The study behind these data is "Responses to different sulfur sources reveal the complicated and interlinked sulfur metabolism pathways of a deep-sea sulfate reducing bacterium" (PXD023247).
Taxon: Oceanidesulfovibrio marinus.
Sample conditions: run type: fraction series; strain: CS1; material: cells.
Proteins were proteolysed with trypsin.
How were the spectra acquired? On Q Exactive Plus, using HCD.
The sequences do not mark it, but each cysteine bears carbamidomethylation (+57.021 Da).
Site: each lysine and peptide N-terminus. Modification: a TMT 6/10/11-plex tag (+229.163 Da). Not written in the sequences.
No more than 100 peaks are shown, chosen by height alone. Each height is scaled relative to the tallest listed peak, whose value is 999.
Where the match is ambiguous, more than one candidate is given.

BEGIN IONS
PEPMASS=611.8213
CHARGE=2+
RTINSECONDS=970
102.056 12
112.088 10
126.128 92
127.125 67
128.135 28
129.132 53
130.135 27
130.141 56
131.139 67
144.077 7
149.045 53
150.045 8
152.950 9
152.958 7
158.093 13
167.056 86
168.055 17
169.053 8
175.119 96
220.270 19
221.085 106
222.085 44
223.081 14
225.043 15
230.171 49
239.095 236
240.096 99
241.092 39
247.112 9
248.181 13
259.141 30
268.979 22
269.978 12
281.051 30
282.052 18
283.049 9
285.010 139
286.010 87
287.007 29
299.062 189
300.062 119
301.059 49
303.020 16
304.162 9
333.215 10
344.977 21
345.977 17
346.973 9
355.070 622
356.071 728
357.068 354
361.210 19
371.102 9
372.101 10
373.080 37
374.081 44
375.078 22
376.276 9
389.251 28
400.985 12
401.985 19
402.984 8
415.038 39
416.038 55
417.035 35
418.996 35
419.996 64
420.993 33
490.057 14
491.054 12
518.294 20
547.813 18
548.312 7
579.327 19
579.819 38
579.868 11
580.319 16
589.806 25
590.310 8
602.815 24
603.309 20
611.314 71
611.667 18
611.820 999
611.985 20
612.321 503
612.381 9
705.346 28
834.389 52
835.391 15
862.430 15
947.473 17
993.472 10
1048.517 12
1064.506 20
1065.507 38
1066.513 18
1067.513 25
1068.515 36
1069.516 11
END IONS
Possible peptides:
* MTNEEITR [fairly confident, 90%]
Modified residues: only the fixed ones
Elemental formula: C47[13C]4H88N13[15N]O18S
Backbone bonds with an ion: 5 of 7
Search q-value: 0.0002
Observed mass: 1221.628 Da
Peak annotations: [(611.820, "precursor(2+)"), (612.321, "precursor(2+) 13C"), (175.119, "y(1)"), (126.128, "tag reporter"), (131.139, "tag reporter"), (127.125, "tag reporter"), (130.141, "tag reporter"), (129.132, "tag reporter"), (834.389, "b(5)"), (230.171, "tag ion"), (259.141, "y(2)-NH3"), (128.135, "tag reporter"), (389.251, "y(3)"), (705.346, "b(4)"), (130.135, "tag reporter"), (602.815, "precursor-H2O(2+)"), (518.294, "y(4)"), (603.309, "precursor-NH3(2+)"), (361.210, "b(1)"), (947.473, "b(6)"), (862.430, "y(7)"), (835.391, "b(5) 13C"), (158.093, "y(1)-NH3"), (102.056, "imm. E"), (1048.517, "b(7)"), (333.215, "a(1)"), (112.088, "imm. R-NH3")]